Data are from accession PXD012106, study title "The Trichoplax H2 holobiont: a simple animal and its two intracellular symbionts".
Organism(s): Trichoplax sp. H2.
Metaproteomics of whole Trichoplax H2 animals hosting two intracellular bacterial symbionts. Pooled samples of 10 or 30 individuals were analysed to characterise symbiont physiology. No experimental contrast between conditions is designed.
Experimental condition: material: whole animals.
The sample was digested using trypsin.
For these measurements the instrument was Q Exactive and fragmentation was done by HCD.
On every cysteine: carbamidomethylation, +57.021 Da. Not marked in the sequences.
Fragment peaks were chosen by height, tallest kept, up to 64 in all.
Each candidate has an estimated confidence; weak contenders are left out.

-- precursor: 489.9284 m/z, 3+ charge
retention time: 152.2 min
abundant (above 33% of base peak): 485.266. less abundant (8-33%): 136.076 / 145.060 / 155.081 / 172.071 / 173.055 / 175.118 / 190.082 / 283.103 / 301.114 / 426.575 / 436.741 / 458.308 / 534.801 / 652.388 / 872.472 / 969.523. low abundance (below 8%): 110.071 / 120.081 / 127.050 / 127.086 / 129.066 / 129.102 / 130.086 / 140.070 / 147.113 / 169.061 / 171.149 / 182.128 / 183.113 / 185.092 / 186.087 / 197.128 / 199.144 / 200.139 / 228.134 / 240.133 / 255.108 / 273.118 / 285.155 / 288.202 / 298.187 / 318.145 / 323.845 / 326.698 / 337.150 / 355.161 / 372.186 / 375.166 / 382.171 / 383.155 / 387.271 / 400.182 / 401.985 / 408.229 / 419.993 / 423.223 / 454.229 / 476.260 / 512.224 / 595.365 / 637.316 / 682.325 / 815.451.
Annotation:
- y1 +K, 147.113
- y8, 872.472
- y8++, 436.741
- y9 +P, 969.523
- y9++, 485.266
- y1-H2O, 129.102
- y1-NH3, 130.086
- y9-H2O++, 476.260
Plausible peptides:
  ELQQPPDTLDALK | highly likely, 85%
Modified residues: none
Formula: C64H106N16O23
Error: +1.2 ppm
Intensity explained: 32%
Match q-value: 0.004
Protein match: Dynein heavy chain 10, axonemal (TRIADDRAFT_50643, B3S4F7)
Residues: 894-906
Neutral mass: 1466.763 Da